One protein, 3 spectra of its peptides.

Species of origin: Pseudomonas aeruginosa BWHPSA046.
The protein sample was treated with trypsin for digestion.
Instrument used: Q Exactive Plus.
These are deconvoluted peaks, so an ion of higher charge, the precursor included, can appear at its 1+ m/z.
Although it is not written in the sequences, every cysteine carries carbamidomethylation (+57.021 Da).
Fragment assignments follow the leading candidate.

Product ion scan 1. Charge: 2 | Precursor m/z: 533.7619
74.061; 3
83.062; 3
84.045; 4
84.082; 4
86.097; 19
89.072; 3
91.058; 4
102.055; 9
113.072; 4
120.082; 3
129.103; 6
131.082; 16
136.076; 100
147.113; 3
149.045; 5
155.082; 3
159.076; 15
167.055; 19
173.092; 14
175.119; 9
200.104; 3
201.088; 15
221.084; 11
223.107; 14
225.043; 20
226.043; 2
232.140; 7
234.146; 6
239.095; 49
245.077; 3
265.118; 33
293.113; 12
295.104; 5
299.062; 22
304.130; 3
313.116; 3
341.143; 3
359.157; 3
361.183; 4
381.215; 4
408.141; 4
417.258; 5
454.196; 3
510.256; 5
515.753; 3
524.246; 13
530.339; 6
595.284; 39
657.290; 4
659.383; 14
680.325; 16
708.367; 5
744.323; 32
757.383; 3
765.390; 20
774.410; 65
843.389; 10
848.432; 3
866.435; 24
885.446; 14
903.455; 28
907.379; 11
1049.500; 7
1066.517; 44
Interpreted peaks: 175.119 (y1+ +R), 232.140 (y2+ +G), 361.183 (y3+ +E), 524.246 (y4+ +Y), 595.284 (y5+ +A), 708.367 (y6+ +I), 765.390 (y7+ +G), 866.435 (y8+ +T), 201.088 (b2+ +AE), 359.157 (b4+ +TG), 848.432 (y8-H2O+), 341.143 (b4-H2O+), 173.092 (a2+), 1066.517 (precursor+), 74.061 (Imm-T), 84.045 (Imm-E-H2O), 86.097 (Imm-L/I), 102.055 (Imm-E), 136.076 (Imm-Y)
Likeliest peptide: AETGIAYEGR
Match confidence: confident

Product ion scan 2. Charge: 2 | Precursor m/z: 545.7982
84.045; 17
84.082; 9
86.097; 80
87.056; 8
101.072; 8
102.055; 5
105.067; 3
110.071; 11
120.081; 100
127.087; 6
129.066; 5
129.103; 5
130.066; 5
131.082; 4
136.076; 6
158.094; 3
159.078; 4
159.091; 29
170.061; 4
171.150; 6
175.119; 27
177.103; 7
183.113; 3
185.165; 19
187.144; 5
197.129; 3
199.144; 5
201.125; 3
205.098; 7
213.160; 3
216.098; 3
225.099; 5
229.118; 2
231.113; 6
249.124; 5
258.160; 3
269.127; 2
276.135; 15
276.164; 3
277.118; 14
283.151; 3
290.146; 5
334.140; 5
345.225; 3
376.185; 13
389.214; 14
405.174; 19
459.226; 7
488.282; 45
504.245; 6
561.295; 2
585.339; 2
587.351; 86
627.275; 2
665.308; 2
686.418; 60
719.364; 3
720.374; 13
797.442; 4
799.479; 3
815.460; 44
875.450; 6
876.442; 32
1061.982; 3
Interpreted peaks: 175.119 (y1+ +R), 290.146 (y2+ +D), 389.214 (y3+ +V), 488.282 (y4+ +V), 587.351 (y5+ +V), 686.418 (y6+ +V), 815.460 (y7+ +E), 129.066 (b2+ +AG), 276.135 (b3+ +F), 405.174 (b4+ +E), 504.245 (b5+ +V), 158.094 (y1-NH3+), 797.442 (y7-H2O+), 101.072 (a2+), 171.150 (int VV-CO), 177.103 (int GF-CO), 199.144 (int VV), 201.125 (int EV-CO), 205.098 (int GF), 229.118 (int EV), 249.124 (int FE-CO), 277.118 (int FE), 334.140 (int GFE), 376.185 (int FEV), 84.045 (Imm-E-H2O), 102.055 (Imm-E), 120.081 (Imm-F)
Likeliest peptide: AGFEVVVVDR
Match confidence: confident

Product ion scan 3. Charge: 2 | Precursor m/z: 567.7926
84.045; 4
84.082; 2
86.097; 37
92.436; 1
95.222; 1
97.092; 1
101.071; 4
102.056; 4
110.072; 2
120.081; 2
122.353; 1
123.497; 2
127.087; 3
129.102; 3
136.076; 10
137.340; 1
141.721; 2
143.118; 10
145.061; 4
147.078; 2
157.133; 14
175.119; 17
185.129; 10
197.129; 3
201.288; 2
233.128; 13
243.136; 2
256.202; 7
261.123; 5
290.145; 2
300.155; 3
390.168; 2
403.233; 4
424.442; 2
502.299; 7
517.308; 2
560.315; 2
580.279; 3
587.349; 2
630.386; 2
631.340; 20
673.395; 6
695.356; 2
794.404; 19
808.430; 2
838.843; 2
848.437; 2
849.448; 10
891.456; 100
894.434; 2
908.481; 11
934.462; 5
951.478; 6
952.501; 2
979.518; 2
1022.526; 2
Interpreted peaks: 175.119 (y1+ +R), 290.145 (y2+ +D), 403.233 (y3+ +L), 502.299 (y4+ +V), 631.340 (y5+ +E), 794.404 (y6+ +Y), 891.456 (y7+ +P), 145.061 (b2+ +SG), 197.129 (int VP), 233.128 (int PY-CO), 261.123 (int PY), 390.168 (int PYE), 84.045 (Imm-E-H2O), 86.097 (Imm-L/I), 102.056 (Imm-E), 136.076 (Imm-Y)
Likeliest peptide: SGVPYEVLDR
Match confidence: confident

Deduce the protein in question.
D-amino acid dehydrogenase 1 (dadA1, Q9HTQ0).

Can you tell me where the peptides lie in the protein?
AGFEVVVVDR (22-31), AETGIAYEGR (124-133), SGVPYEVLDR (160-169).

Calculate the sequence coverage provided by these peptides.
7% (30 of 432 residues).